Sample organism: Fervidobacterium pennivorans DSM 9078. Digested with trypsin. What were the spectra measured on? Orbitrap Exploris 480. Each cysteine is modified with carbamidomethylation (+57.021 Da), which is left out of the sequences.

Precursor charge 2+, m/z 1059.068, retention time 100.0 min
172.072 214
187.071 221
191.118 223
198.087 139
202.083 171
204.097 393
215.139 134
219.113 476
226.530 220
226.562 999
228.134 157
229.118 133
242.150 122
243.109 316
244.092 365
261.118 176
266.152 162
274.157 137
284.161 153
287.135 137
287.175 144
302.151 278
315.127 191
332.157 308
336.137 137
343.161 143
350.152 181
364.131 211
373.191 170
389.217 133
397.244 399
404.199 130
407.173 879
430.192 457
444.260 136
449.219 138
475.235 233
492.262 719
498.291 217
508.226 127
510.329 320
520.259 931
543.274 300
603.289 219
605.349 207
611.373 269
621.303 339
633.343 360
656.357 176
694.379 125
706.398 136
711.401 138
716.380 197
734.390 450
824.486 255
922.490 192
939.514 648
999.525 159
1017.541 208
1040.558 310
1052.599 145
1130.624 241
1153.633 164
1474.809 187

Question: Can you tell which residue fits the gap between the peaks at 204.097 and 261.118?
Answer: Observed 57.021, residue mass 57.021, matched to glycine (G).

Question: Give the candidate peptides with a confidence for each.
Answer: {"AFMGIITPSVLISNLDIAGNA": 0.99}

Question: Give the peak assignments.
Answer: 204.097: y2 | 261.118: y3 | 332.157: y4 | 219.113: b2 | 350.152: b3 | 407.173: b4 | 520.259: b5 | 633.343: b6 | 734.390: b7 | 1017.541: b10 | 1130.624: b11 | 187.071: y2-NH3 | 243.109: y3-H2O | 244.092: y3-NH3 | 315.127: y4-NH3 | 716.380: b7-H2O | 999.525: b10-H2O | 191.118: a2 | 492.262: a5 | 605.349: a6 | 706.398: a7 | 242.150: internal IAG | 266.152: internal PSV-H2O | 284.161: internal PSV | 302.151: internal MGI | 336.137: internal FMG | 343.161: internal NLD | 397.244: internal PSVL | 430.192: internal SNLD | 449.219: internal FMGI | 510.329: internal PSVLI